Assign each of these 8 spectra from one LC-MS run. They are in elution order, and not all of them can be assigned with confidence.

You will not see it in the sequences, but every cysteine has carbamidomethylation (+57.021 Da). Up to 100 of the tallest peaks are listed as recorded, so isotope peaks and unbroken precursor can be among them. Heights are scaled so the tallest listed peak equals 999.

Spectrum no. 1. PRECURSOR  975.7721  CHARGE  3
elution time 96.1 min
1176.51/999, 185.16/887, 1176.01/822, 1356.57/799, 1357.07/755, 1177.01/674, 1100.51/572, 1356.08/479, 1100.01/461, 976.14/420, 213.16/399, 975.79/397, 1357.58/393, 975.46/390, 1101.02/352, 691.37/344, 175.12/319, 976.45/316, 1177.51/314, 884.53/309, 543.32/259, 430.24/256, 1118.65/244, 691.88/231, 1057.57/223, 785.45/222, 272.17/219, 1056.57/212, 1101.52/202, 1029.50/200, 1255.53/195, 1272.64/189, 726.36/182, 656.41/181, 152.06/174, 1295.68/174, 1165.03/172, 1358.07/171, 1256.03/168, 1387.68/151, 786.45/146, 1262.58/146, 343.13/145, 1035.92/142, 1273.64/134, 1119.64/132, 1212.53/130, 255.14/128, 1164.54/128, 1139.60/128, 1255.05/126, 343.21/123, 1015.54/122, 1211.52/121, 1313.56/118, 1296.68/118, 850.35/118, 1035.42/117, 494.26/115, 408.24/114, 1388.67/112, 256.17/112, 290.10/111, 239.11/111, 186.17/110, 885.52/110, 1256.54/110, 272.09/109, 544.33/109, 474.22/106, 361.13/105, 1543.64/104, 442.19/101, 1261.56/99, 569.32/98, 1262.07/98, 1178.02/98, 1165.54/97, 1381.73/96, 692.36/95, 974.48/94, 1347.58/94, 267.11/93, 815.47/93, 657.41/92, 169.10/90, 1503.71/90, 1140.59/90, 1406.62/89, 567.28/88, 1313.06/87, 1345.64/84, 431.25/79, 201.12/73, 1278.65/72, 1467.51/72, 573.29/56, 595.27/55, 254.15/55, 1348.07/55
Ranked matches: unknown

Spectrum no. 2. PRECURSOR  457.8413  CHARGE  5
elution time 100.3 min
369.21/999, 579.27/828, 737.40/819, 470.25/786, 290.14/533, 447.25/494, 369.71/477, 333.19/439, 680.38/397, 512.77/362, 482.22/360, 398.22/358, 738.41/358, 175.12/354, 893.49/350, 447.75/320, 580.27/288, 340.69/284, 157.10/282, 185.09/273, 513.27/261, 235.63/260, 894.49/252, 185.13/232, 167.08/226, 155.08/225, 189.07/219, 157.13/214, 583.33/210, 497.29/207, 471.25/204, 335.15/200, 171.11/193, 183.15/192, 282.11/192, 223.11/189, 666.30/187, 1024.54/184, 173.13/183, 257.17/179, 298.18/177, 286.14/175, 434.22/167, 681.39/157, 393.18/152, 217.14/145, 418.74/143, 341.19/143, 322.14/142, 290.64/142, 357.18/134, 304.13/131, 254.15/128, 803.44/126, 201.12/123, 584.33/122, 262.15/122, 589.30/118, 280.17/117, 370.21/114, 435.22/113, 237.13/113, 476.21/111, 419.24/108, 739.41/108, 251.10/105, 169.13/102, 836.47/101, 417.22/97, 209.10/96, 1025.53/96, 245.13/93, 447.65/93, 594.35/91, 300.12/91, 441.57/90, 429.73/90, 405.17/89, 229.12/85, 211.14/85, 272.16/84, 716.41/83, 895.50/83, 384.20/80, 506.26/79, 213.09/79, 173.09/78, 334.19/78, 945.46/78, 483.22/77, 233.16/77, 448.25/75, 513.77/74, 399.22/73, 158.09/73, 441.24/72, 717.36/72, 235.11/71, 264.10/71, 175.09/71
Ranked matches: unidentified
Some peaks fit a peptide that may have been co-isolated: IASYATAGLDPSIMGVGPIHASR/5 at m/z 457.64, with 175.12 y1, 185.13 b2, 262.15 y2, 272.16 b3, 333.19 y3, 435.22 b4, 470.25 y4, 506.26 b5, 583.33 y5, 680.38 y6, 737.40 y7, 836.47 y8, 893.49 y9, 1024.54 y10

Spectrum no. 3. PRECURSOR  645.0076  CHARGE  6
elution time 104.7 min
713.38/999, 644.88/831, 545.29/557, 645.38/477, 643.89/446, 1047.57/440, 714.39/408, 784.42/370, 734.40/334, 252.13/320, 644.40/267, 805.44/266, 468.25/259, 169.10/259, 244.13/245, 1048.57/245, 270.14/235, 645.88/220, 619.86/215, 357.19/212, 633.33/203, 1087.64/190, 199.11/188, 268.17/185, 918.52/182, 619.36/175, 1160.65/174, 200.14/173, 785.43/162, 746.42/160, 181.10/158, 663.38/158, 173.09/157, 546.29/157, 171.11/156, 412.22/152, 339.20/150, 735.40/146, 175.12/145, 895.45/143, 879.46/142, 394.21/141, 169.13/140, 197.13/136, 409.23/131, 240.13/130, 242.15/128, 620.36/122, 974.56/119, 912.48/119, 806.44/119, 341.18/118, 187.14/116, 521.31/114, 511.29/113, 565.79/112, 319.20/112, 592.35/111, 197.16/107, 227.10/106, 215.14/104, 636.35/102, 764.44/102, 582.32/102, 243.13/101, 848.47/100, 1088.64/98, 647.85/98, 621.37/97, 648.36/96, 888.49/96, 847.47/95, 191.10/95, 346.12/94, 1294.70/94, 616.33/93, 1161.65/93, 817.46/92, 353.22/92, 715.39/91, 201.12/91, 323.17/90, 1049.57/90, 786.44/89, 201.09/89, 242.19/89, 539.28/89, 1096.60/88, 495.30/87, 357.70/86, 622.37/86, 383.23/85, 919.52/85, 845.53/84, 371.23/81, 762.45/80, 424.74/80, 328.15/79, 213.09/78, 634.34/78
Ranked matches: unknown

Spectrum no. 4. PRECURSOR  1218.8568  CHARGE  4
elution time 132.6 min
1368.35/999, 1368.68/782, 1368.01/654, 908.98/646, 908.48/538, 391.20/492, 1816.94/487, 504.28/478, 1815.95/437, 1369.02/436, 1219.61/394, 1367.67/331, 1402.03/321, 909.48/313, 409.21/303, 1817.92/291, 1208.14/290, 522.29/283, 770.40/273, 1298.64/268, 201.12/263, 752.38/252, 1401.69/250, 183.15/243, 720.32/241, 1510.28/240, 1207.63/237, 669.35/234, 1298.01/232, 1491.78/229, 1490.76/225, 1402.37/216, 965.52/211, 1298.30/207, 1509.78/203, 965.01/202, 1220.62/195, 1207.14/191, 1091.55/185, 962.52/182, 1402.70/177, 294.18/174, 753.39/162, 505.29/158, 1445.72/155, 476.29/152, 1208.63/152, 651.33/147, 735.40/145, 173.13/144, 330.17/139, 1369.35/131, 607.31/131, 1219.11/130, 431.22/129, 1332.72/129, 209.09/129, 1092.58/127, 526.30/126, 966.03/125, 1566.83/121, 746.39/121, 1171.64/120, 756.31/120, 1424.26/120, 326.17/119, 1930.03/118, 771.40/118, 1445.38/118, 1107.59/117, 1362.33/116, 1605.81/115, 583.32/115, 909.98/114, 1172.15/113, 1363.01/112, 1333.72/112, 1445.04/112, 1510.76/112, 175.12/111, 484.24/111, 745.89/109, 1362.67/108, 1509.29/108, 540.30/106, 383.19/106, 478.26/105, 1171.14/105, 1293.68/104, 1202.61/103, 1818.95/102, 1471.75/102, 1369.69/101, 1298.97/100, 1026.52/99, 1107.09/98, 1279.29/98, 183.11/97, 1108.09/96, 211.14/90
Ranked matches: unassigned

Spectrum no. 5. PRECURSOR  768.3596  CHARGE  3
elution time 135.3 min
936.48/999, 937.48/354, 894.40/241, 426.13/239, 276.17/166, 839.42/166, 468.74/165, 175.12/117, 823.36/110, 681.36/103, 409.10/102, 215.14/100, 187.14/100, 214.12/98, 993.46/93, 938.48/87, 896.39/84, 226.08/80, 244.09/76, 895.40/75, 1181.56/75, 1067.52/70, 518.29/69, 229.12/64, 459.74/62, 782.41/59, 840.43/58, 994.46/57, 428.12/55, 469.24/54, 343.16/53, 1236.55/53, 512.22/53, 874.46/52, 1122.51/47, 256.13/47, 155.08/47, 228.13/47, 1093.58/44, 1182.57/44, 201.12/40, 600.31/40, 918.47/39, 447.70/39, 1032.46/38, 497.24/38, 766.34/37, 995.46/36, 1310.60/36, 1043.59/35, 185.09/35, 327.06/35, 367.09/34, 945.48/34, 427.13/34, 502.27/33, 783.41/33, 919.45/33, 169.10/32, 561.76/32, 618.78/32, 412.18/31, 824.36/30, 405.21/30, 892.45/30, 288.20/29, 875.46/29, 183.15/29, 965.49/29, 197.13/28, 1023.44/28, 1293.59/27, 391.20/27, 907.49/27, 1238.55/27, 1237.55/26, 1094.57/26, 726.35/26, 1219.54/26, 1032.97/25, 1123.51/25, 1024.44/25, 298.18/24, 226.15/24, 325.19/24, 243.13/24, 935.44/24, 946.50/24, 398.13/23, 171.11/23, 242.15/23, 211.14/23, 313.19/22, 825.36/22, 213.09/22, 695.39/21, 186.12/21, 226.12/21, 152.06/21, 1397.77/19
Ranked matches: unidentified

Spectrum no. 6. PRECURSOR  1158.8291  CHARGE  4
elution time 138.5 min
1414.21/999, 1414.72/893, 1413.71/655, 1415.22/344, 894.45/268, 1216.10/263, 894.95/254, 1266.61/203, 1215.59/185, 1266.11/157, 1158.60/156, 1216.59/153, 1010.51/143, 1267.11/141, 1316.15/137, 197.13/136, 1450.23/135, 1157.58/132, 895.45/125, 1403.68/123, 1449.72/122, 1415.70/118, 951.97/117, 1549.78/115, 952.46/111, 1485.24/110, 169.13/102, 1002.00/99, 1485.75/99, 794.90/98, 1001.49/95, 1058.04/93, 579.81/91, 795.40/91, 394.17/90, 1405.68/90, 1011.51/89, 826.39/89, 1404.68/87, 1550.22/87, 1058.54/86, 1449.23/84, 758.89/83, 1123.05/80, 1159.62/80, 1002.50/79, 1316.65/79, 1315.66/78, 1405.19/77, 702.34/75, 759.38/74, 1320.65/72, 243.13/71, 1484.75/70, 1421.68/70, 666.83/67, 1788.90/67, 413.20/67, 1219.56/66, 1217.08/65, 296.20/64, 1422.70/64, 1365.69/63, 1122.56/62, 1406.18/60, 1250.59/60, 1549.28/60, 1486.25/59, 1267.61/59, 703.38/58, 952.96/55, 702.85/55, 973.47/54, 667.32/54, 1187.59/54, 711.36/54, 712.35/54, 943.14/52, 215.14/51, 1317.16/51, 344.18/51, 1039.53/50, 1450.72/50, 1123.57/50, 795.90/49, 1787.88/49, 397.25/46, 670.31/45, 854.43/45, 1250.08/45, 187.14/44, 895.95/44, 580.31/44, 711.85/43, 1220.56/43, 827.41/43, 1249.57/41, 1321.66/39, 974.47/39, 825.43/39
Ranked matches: no confident match

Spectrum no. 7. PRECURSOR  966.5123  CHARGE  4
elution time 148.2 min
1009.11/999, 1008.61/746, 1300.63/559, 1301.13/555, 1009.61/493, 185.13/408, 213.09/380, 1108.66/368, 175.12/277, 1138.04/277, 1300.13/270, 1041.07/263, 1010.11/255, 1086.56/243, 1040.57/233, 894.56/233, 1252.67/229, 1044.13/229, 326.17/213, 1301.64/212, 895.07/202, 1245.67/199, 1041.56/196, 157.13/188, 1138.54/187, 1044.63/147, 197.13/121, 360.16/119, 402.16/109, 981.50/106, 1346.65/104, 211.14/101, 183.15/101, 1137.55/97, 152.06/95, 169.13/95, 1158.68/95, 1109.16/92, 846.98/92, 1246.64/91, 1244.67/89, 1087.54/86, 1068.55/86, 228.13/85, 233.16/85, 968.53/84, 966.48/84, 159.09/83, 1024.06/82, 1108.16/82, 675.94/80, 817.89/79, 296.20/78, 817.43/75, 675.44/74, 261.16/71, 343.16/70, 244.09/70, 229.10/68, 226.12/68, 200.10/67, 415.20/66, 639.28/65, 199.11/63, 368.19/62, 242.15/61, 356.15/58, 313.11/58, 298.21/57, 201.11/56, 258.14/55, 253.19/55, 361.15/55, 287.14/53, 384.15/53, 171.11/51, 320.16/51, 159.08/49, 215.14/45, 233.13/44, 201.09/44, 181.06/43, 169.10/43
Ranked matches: unknown

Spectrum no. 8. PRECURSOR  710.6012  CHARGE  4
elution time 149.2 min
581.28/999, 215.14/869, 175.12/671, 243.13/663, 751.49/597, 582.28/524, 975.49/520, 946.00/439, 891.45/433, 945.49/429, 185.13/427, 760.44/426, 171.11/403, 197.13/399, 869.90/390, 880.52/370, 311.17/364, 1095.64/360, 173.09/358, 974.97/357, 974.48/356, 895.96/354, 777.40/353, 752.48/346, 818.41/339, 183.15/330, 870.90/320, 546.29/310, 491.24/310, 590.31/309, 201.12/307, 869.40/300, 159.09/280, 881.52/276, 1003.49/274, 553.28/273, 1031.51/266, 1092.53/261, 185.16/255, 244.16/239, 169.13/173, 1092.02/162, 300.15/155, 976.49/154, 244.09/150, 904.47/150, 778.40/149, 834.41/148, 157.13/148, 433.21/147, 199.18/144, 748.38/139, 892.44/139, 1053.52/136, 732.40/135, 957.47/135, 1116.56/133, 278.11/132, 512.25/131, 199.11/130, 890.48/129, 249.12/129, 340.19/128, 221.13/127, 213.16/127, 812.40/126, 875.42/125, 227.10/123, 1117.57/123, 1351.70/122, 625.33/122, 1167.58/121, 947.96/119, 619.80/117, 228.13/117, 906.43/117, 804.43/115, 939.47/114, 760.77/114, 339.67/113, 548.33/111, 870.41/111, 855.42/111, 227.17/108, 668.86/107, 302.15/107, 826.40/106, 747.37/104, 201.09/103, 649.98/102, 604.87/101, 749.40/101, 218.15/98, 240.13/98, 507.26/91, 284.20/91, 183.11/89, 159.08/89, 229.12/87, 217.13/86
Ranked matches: not identified

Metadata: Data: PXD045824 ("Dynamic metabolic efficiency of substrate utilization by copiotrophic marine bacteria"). The study covers Alteromonas macleodii and Ruegeria pomeroyi DSS-3. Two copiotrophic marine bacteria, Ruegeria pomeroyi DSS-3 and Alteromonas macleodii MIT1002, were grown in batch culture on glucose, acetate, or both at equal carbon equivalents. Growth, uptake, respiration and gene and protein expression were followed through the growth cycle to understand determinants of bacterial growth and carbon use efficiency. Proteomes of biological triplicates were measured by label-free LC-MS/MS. Sample conditions: strain: DSS-3; material: cells; medium: glucose + acetate. Proteolysis: trypsin. The instrument in this experiment was Orbitrap Fusion.